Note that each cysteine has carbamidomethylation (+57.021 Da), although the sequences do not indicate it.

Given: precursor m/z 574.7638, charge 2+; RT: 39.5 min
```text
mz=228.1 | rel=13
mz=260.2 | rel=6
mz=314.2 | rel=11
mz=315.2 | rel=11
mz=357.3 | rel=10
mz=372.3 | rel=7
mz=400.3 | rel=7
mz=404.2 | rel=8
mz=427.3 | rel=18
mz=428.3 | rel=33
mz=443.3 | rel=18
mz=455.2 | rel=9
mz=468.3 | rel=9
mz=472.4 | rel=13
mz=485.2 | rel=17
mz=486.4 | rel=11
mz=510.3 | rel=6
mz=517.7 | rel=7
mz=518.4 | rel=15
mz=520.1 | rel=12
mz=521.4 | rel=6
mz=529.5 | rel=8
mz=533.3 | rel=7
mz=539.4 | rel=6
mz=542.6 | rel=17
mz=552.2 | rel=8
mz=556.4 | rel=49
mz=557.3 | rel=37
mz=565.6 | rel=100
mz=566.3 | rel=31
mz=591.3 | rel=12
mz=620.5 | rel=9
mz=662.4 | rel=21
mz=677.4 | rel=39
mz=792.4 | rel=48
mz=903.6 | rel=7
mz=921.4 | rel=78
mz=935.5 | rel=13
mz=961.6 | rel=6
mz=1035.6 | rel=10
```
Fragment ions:
404.2 → y3+ +WAK
533.3 → y4+ +E
620.5 → y5+ +S
677.4 → y6+ +G
792.4 → y7+ +D
921.4 → y8+ +E
1035.6 → y9+ +N
518.4 → y9++
228.1 → b2+ +LN
357.3 → b3+ +E
472.4 → b4+ +D
455.2 → b4-NH3+
565.6 → precursor-H2O++
Possible peptides: {"LNEDGSEWAK": "99%"}
Modifications: none | Molecular formula: C49H73N13O19 | Theoretical neutral mass: 1147.5146 Da | From protein: Kinase-associated lipoprotein B (kapB, Q08429) | Order not fixed by the main ion series: W8-K10

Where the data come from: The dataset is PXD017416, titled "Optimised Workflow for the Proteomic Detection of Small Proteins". Source organism: Bacillus subtilis subsp. subtilis str. 168. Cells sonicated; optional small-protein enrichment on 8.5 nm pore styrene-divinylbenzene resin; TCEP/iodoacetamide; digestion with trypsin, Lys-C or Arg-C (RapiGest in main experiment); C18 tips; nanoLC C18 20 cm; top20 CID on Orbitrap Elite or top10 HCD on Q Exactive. Sample conditions: strain: 168 trp+; material: cells; extract: trypsin digest; method: LTQ Orbitrap Elite, CID. Proteolysis: trypsin. The method of fragmentation was CID. The fragment scans are low resolution (about ±0.5 m/z).